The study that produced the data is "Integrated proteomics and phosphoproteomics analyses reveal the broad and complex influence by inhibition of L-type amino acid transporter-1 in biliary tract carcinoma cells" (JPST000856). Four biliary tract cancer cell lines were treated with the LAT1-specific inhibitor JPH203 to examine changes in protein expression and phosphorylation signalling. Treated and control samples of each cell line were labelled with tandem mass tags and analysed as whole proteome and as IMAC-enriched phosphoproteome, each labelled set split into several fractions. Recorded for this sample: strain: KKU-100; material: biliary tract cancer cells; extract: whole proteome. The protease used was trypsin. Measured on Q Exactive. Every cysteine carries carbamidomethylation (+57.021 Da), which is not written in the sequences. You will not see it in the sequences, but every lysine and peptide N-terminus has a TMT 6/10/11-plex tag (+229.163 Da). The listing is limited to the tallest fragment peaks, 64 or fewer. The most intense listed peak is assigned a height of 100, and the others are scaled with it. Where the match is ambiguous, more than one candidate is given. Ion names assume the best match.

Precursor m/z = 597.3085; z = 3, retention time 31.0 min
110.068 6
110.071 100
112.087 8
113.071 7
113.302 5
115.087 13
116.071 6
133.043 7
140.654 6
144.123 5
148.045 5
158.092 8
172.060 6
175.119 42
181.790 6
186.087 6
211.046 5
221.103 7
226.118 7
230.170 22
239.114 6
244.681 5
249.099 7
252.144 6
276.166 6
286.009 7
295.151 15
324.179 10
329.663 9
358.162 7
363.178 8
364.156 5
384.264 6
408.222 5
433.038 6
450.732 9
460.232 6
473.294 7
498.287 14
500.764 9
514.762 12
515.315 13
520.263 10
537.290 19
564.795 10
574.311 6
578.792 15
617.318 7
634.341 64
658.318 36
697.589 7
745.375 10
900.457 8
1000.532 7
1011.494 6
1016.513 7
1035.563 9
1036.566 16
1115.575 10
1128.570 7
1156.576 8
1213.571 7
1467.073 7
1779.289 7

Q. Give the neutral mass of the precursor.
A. 1788.904 Da, obtained as 3 × (m/z − 1.00728).

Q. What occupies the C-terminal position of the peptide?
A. The residue is arginine (R).

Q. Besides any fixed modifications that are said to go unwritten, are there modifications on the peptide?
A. No, there is none to report.

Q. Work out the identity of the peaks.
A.
110.071,H immonium
112.087,R-NH3 immonium
133.043,C(cam) immonium
158.092,y1-NH3
175.119,y1
186.087,int(GQ)
226.118,int(QP)
230.170,intact tag
295.151,y2-NH3
329.663,b3-NH3(2+)
363.178,int(PQH)
450.732,b6(2+)
460.232,int(PPQH)
498.287,b2-NH3
514.762,b7(2+)
515.315,b2
520.263,y4-NH3
537.290,y4
578.792,b8(2+)
617.318,y5-NH3
634.341,y5
658.318,b3-NH3
745.375,y6-NH3
900.457,b6
1011.494,b7-NH3
1115.575,y10
1156.576,b8

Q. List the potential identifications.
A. ERCPAGQQPPQHR (confidence 99%)